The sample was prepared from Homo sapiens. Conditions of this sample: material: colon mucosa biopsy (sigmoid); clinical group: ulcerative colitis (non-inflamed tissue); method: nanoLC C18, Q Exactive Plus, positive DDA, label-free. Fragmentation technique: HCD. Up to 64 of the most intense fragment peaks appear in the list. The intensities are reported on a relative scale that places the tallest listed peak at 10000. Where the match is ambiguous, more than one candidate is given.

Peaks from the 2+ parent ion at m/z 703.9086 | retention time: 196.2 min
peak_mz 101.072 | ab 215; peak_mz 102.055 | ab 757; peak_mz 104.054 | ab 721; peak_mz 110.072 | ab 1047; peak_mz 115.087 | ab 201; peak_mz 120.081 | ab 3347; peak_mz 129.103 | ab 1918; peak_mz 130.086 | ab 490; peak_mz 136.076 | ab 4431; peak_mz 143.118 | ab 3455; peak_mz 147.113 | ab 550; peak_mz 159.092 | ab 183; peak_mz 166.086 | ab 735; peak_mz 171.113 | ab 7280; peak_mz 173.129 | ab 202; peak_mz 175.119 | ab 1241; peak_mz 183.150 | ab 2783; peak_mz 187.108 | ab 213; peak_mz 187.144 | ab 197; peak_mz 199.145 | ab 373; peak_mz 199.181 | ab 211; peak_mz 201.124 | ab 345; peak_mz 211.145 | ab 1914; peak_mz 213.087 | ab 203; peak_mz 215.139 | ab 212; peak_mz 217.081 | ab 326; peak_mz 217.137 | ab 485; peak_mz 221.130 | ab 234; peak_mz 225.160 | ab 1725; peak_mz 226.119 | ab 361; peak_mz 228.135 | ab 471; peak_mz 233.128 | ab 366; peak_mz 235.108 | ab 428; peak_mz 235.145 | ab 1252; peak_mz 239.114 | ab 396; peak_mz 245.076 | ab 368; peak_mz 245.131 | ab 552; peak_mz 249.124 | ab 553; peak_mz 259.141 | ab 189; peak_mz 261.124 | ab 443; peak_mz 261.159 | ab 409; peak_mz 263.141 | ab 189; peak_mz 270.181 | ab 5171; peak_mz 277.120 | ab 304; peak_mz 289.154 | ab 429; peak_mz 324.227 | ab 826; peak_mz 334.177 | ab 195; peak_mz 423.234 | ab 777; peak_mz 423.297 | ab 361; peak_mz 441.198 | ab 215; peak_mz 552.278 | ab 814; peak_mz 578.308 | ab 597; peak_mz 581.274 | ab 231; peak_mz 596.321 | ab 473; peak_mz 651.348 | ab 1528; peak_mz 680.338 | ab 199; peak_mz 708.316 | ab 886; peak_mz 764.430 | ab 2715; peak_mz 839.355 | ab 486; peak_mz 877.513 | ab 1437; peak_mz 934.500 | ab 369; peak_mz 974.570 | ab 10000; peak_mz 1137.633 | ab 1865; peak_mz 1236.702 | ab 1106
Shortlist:
- AVVYPILVEFTR - firm, 99%
Molecular formula: C68H107N15O17
Precursor mass error: +4.1 ppm
Intensity explained: 76%
Cleavages seen: 9 of 11
Species: Homo sapiens
Residues the ladder does not order: A1-V2, F10-T11
Fragment assignments:
974.570 y8
171.113 b2
270.181 b3
136.076 Y immonium
143.118 a2
120.081 F immonium
183.150 int(PI-CO)
764.430 y6
211.145 int(PI)
1137.633 y9
651.348 y5
877.513 y7
235.145 int(VY-CO)
175.119 y1
1236.702 y10
324.227 int(PIL)
552.278 y4
423.234 y3
102.055 E immonium
249.124 int(FT)
261.124 int(YP)
199.145 int(VV)
233.128 int(YP-CO)
423.297 int(PILV)
277.120 int(EF)
221.130 int(FT-CO)
259.141 y2-NH3
263.141 int(VY)